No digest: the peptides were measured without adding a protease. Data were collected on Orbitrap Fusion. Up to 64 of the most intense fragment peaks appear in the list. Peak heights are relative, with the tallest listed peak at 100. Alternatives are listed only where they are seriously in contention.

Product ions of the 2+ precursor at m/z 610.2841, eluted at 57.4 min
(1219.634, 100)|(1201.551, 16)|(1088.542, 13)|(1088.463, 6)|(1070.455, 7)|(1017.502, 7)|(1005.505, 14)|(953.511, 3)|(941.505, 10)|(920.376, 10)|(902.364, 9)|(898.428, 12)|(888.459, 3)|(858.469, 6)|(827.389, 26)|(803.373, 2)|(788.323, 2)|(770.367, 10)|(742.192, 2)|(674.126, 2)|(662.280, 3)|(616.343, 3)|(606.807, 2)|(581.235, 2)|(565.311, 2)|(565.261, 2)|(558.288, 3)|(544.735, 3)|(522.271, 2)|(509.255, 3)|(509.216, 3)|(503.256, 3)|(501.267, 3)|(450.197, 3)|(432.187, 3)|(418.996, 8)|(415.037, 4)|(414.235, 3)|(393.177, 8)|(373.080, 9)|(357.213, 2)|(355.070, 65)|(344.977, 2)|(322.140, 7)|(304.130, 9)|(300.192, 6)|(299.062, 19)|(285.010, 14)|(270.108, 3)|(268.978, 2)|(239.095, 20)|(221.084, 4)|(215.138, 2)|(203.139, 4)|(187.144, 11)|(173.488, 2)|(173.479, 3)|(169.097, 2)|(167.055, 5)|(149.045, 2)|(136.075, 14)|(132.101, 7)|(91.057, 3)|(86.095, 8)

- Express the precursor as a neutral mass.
  The neutral mass is 1218.554 Da, from (m/z − 1.00728) × 2.

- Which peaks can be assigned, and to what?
  imm. L/I 86.095
y1 132.101
imm. Y 136.075
y2 203.139
int(GPD) 270.108
y3 300.192
b3-18 304.130
b3 322.140
y4 357.213
b4 393.177
y5 414.235
b5-18 432.187
b5 450.197
y6 501.267
y7 558.288
b7 662.280
y9 770.367
b9-18 788.323
y10 827.389
y11 898.428
b11-18 902.364
b11 920.376
b13-18 1070.455
b13 1088.463

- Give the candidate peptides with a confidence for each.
  GTYAGPDGSGGPAL
Confidence in the match: very strong, 99%
Probable co-eluting peptide: TLM[Oxidation]ELRGAEAL (2+), giving b2 215.138, y6 616.343, y8 858.469, b8 888.459, y9 1005.505, b9 1017.502, b10 1088.542